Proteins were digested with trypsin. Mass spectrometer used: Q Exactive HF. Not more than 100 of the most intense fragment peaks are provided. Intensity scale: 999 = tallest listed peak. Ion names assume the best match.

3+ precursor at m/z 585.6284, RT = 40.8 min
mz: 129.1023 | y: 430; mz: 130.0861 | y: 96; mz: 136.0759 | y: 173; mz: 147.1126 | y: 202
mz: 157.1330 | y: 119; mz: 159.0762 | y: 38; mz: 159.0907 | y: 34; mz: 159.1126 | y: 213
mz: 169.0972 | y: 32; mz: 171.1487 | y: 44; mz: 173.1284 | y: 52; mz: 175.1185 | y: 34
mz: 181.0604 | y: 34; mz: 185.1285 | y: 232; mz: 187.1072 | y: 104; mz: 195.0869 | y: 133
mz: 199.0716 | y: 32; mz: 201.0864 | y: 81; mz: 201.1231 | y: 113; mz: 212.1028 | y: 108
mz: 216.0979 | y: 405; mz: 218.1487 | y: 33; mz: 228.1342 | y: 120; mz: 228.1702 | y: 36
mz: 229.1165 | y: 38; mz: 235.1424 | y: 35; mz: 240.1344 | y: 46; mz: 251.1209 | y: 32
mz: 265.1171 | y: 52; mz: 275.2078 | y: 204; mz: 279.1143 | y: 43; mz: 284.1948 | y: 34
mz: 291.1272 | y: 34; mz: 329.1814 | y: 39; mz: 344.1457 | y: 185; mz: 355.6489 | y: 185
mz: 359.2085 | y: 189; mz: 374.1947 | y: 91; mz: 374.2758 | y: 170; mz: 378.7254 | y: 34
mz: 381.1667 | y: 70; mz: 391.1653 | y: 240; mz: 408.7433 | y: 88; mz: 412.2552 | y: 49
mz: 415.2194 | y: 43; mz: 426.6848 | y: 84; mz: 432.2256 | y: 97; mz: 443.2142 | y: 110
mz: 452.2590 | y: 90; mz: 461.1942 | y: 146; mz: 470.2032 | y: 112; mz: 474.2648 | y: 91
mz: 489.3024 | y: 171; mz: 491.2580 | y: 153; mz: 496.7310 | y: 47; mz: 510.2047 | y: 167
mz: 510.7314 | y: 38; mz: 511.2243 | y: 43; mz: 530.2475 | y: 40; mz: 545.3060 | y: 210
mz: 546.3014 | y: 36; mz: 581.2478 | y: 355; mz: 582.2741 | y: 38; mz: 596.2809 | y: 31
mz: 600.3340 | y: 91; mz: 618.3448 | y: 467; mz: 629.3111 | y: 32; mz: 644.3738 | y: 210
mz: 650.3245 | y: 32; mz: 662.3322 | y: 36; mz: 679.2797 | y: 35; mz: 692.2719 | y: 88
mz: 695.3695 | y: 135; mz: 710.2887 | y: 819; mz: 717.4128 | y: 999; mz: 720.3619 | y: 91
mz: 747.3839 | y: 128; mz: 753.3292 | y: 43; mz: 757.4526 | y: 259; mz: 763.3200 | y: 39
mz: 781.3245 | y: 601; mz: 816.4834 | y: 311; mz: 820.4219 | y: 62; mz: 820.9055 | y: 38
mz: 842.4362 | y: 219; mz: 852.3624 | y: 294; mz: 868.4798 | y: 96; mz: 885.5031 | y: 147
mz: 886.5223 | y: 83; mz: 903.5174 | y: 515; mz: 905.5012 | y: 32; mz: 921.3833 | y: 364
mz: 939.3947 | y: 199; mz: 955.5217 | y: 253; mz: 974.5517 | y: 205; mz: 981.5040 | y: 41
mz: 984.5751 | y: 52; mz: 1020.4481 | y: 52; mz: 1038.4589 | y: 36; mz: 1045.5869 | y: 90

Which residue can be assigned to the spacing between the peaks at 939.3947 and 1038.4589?
Delta = 99.0642; match: valine (V) (residue mass 99.0684).

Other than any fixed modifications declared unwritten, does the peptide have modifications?
Modifications to report: none.

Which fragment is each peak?
147.1126 y1 +K, 275.2078 y2 +K, 374.2758 y3 +V, 489.3024 y4 +D, 618.3448 y5 +E, 717.4128 y6 +V, 359.2085 y6++, 816.4834 y7 +V, 408.7433 y7++, 195.0869 b2 +HG, 381.1667 b3 +W, 510.2047 b4 +E, 939.3947 b9, 470.2032 b9++, 1038.4589 b10 +V, 129.1023 y1-H2O, 130.0861 y1-NH3, 600.3340 y5-H2O, 921.3833 b9-H2O, 461.1942 b9-H2O++, 1020.4481 b10-H2O, 510.7314 b10-H2O++, 344.1457 internal-VED, 443.2142 internal-VVED, 159.0907 imm. W

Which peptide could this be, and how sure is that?
HGWESEAAAVVEDVKK, near certain, 99%

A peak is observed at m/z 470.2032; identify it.
The ion b9++ gives the peak at m/z 470.2032; it corresponds to the first 9 residues (HGWESEAAA), charge 2+.

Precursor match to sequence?
A theoretical m/z of 585.6284 puts the error at -0.1 ppm.

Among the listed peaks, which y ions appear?
y1, y2, y3, y4, y5, y6 and y7.